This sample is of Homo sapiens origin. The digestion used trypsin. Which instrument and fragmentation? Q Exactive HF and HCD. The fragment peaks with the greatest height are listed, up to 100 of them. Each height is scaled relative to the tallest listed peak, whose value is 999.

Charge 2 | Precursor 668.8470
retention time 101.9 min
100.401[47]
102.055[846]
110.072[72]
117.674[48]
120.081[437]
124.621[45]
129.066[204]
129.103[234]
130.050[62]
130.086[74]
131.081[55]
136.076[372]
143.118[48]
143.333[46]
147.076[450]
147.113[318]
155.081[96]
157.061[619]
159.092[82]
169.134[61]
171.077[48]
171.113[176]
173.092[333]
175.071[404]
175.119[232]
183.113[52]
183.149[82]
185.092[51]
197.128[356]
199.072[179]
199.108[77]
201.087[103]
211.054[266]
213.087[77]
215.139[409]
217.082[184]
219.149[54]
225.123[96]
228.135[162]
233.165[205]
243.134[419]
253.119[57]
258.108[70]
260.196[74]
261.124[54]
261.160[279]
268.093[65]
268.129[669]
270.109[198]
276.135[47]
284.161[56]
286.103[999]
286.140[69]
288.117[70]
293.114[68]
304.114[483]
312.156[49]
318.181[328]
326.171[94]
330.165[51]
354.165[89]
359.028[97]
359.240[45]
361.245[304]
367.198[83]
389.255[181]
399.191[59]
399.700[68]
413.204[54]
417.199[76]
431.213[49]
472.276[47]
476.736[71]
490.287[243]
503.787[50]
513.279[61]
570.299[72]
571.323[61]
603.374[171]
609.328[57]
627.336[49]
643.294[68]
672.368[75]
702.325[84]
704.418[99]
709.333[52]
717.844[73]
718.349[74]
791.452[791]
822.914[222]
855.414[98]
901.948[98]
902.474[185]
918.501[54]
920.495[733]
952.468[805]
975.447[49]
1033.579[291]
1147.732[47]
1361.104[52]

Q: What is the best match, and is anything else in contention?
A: SSELESTLETLK
ID confidence: 0.99

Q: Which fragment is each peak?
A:
y1+: 147.113
y2+: 260.196
y3+: 361.245
y4+: 490.287
y5+: 603.374
y6+: 704.418
y7+: 791.452
y8+: 920.495
y9+: 1033.579
b2+: 175.071
b3+: 304.114
b4+: 417.199
y1-H2O+: 129.103
y1-NH3+: 130.086
y4-H2O+: 472.276
b2-H2O+: 157.061
b3-H2O+: 286.103
b4-H2O+: 399.191
a2+: 147.076
int SEL-H2O: 312.156
int SEL: 330.165
int LEST: 431.213
immonium E: 102.055

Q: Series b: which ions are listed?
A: b2, b3 and b4.

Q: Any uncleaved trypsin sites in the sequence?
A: There are none.